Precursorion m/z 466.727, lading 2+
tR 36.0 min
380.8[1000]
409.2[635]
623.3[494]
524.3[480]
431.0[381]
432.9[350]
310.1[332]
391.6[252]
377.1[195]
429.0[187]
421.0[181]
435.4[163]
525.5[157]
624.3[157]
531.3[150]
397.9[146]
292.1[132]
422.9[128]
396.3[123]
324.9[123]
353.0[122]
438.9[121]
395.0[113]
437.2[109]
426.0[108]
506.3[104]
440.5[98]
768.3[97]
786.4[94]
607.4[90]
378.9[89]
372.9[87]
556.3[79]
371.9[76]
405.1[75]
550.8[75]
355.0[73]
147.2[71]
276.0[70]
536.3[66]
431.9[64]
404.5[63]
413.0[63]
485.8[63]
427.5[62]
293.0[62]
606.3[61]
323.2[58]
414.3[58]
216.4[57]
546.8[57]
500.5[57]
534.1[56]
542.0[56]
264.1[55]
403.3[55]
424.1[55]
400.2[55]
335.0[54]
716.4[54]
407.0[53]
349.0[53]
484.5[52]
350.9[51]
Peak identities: 147.2 = y1 | 276.0 = y2 | 377.1 = y3 | 524.3 = y4 | 623.3 = y5 | 380.8 = y6^2 | 310.1 = b3 | 556.3 = b5 | 786.4 = b7 | 606.3 = y5-NH3 | 292.1 = b3-H2O | 768.3 = b7-H2O | 409.2 = b4 or y7^2 | 525.5 = y4 isotope | 624.3 = y5 isotope
Suggested sequence: DGHVFTEK
Confidence: 0.99
Not ruled out: none close
Modified residues: none
Molecular formula: C41H61N11O14
Calculated mass: 931.4399 Da
Source protein: Putative uncharacterized oxidoreductase C1773.04 (SPBC1773.04, O94563)
Position in protein: 140-147
Precursor neutral mass: 931.439 Da

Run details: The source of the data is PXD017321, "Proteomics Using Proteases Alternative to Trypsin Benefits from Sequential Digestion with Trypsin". Organism of origin: Schizosaccharomyces pombe OY26. The sample: strain: oy26; material: whole cell lysate; extract: in-gel digest with AspN. Digestion protease: Asp-N. MS instrument: LTQ Orbitrap Elite | fragmentation: CID. Low-resolution MS/MS; allow 0.5 m/z on fragment masses.